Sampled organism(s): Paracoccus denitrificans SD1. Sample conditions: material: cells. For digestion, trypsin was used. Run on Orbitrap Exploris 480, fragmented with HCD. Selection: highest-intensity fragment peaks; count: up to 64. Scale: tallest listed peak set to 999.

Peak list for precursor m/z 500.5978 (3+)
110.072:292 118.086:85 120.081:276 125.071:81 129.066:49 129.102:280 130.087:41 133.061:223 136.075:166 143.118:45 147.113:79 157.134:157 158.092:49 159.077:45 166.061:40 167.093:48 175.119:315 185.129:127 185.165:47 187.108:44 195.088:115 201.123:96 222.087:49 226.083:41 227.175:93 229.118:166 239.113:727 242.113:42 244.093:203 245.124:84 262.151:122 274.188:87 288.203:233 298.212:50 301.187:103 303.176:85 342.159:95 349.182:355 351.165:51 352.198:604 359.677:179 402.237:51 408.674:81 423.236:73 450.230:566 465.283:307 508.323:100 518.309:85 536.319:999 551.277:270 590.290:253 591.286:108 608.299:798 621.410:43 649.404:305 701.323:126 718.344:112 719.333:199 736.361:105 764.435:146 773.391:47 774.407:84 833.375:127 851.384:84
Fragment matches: 175.119 = y1 +R; 262.151 = y2 +S; 349.182 = y3 +S; 450.230 = y4 +T; 551.277 = y5 +T; 608.299 = y6 +G; 736.361 = y7 +Q; 851.384 = y8 +D; 239.113 = b2 +TH; 352.198 = b3 +I; 465.283 = b4 +L; 536.319 = b5 +A; 649.404 = b6 +I; 764.435 = b7 +D; 158.092 = y1-NH3; 245.124 = y2-NH3; 590.290 = y6-H2O; 718.344 = y7-H2O; 719.333 = y7-NH3; 359.677 = y7-H2O 2+; 833.375 = y8-H2O; 518.309 = b5-H2O; 508.323 = a5; 621.410 = a6; 157.134 = internal LA-CO; 159.077 = internal GT; 185.129 = internal LA; 201.123 = internal ID-CO; 227.175 = internal IL; 229.118 = internal ID; 244.093 = internal DQ; 298.212 = internal ILA; 110.072 = imm(H)
Proposed sequence: THILAIDQGTTSSR [near certain]
Formula: C62H106N20O23; Theoretical neutral mass: 1498.7740 Da; Bonds covered: 12 of 13; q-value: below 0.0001; Precursor neutral mass: 1498.772 Da